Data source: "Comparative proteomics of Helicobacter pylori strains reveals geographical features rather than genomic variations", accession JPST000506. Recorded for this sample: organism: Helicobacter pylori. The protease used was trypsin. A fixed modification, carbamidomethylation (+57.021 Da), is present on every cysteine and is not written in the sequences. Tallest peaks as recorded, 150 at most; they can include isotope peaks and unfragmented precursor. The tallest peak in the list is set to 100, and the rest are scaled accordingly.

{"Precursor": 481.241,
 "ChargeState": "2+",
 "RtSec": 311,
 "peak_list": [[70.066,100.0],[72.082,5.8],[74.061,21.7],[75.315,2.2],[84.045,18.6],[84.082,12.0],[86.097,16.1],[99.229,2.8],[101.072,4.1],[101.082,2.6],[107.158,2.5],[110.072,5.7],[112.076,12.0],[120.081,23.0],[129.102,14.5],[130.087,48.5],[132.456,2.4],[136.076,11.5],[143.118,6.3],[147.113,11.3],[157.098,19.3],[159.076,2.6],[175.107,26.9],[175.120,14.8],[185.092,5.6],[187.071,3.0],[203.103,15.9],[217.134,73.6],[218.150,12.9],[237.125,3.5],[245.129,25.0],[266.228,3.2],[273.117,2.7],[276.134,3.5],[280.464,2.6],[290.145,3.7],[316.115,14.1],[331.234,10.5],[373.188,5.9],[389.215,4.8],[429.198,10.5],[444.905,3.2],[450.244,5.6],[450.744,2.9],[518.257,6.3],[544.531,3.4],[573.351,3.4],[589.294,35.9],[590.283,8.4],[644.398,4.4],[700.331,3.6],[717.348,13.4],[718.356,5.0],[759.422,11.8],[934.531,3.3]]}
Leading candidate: PFQAEVDR, 99%
Molecular formula: C42H64N12O14
Cleavages seen: 6 of 7
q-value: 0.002
Precursor neutral mass: 960.467 Da
Residues whose order the peaks leave open: P1-F2
Fragment annotation: imm(P) at 70.066, imm(V) at 72.082, imm(E-H2O) at 84.045, imm(Q) at 101.072, imm(F) at 120.081, y(1) at 175.120, a(2) at 217.134, b(2) at 245.129, y(2)-NH3 at 273.117, int FQ at 276.134, y(2) at 290.145, b(3) at 373.188, y(3) at 389.215, y(4) at 518.257, y(5) at 589.294, y(6)-NH3 at 700.331, y(6) at 717.348, y(6) iso1 at 718.356